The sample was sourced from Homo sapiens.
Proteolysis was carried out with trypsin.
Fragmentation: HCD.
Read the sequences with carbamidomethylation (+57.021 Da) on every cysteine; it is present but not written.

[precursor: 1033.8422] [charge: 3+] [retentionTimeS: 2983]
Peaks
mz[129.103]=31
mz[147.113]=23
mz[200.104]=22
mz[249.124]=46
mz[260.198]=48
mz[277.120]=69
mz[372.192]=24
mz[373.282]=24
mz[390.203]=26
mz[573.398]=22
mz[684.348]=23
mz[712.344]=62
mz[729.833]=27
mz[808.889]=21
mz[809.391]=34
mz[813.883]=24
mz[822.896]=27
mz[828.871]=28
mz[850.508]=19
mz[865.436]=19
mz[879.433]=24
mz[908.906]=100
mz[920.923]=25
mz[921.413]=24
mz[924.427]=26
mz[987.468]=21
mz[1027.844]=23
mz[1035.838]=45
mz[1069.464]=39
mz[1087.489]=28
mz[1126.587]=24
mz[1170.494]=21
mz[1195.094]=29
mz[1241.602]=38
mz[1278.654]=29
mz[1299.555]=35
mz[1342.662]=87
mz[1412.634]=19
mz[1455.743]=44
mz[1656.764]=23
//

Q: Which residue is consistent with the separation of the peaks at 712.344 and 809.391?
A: The step is 97.047; proline (P) has residue mass 97.053 and matches it.

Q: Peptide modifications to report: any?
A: Yes, as follows: oxidation on M19.

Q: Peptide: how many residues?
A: Number of residues: 26.

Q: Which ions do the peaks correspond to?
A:
y1 +K: 147.113
y2 +L: 260.198
y3 +I: 373.282
y5 +SL: 573.398
y7 +NY: 850.508
y9 +EM(+15.99): 1126.587
y10 +D: 1241.602
y11 +T: 1342.662
y12 +I: 1455.743
b2 +EF: 277.120
b3 +I: 390.203
b6 +ANH: 712.344
b7 +P: 809.391
b8 +D: 924.427
b9 +Y: 1087.489
b12++ +KQD: 729.833
b14++ +SV: 822.896
b15++ +I: 879.433
b17++ +TD: 987.468
y1-H2O: 129.103
y11-CH4SO: 1278.654
b3-H2O: 372.192
b14-H2O++: 813.883
a2: 249.124
a6: 684.348
p-H2O+++: 1027.844

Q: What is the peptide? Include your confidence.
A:
1. EFIANHPDYKQDSVITDEM(+15.99)NYSLILK - 0.99

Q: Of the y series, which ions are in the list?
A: y1, y2, y3, y5, y7, y9, y10, y11 and y12.